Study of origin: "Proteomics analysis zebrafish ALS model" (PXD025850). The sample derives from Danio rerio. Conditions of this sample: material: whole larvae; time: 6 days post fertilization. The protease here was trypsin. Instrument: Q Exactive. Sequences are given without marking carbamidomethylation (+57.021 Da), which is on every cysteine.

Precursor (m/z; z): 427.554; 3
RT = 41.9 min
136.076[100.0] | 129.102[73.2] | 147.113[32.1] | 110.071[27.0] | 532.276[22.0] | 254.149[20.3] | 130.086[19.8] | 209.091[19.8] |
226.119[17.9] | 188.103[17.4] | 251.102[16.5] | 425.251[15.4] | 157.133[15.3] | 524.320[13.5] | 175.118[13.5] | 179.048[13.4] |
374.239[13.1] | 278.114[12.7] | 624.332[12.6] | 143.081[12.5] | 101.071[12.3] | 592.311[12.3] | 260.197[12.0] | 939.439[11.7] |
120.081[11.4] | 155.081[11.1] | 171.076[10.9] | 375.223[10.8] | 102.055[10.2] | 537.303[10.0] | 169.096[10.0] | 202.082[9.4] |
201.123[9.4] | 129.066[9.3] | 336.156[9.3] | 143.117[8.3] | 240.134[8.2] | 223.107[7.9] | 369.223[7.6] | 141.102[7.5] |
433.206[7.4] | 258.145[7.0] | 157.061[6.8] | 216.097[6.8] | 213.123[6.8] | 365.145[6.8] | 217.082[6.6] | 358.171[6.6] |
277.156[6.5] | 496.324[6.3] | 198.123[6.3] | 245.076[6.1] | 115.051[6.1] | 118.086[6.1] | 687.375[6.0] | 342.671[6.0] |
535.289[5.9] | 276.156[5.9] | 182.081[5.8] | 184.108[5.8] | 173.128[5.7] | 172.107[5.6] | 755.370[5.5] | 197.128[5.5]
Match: VNKDEASYNLK (0.99)
Mods: none | Elemental formula: C55H89N15O20 | Cleavages seen: 6 of 10 | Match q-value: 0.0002 | From protein: Carcinoembryonic antigen-related cell adhesion molecule 5 (si:ch211-264f5.6, E9QJI4) | Location: 397-407 | Measured neutral mass: 1279.640 Da | Residues the ladder does not order: V1-K3, D4-A6
Identified fragments: y1 147.11; y2 260.20; y3 374.24; y4 537.30; y5 624.33; y8 939.44; y1-H2O 129.10; y1-NH3 130.09; int NKD 358.17; int SYN 365.15; immonium E 102.06; immonium Y 136.08